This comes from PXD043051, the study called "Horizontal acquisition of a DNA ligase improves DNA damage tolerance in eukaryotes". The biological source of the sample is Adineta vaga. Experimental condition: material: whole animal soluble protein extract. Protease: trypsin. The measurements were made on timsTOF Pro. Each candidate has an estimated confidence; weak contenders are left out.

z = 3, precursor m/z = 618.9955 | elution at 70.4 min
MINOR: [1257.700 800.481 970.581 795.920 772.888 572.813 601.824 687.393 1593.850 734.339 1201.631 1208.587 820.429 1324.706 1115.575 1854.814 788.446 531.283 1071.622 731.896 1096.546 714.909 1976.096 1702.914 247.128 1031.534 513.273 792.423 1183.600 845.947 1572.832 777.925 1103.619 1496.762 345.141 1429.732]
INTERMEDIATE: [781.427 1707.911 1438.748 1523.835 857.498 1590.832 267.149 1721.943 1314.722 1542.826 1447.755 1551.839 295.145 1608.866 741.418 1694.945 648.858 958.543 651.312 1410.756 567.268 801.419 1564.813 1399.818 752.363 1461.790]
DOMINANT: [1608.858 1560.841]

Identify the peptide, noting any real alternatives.
FFLNETPKHPLNLGLD 0.99

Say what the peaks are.
247.128,y2
267.149,a2
295.145,b2
345.141,int(NET)
513.273,y5-H2O
531.283,y5
651.312,b5
687.393,int(PKHPLN)
741.418,y7
752.363,b6
795.920,b14-H2O(2+)
845.947,y15-NH3(2+)
1103.619,y10
1324.706,b11
1410.756,a12
1438.748,b12
1447.755,y13
1523.835,a13
1542.826,y14-H2O
1551.839,b13
1560.841,y14
1590.832,b14-H2O
1608.858,b14
1707.911,y15
1721.943,b15